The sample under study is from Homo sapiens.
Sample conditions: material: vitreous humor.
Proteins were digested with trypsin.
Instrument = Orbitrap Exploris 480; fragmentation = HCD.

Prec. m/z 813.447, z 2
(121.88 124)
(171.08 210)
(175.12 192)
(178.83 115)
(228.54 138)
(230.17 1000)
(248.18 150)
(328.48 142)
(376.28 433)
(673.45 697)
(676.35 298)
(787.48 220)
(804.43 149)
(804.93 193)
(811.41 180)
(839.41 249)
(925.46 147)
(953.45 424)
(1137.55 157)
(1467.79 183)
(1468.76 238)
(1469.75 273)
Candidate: [+229.1629]-SGSTNYNPSLK[+229.1629]
How sure: near certain, 99%
Next best: none in contention
Explained intensity: 67%; Bond coverage: 5 of 10; Termini: one end was not made by the enzyme
Assignments:
ion	m/z
y1	376.28
y4	673.45
y5	787.48
b5	676.35
b6	839.41
b7	953.45
b9	1137.55
a7	925.46
prec-H2O++	804.43
prec-NH3++	804.93
intact tag	230.17